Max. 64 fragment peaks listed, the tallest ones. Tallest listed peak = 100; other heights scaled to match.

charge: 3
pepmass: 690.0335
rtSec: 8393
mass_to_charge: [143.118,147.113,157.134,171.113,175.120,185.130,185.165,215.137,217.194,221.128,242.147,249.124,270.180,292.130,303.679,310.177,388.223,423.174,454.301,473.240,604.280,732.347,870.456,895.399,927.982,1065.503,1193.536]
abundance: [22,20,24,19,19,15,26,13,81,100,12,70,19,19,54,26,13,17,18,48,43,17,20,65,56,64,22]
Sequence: TFILSSLLGAGLYQMYYK
Probability: 90%
PTMs: none
Elemental formula: C99H150N20O26S
Calculated monoisotopic mass: 2067.0751 Da
Error: +1.7 ppm
Measured neutral mass: 2067.079 Da
Order not shown by the fragments: T1-F2, I3-A10, G11-L12, Y13-Q14
Peak assignments: 147.113: y1 | 310.177: y2 | 473.240: y3 | 604.280: y4 | 895.399: y6 | 1065.503: y8 | 249.124: b2 | 221.128: a2 | 143.118: int LG-CO | 171.113: int LG | 292.130: int YQ

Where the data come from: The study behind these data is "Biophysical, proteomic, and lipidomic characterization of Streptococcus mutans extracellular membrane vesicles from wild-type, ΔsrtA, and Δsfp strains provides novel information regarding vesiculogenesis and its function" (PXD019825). The specimen is from Streptococcus mutans serotype C. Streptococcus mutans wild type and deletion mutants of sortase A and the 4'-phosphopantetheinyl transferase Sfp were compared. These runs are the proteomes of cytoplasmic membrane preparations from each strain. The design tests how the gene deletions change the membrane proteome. Sample details: material: cytoplasmic membrane; medium: Terleckyj defined medium; genotype: wild type. enzyme=trypsin. Instrument = Q Exactive HF.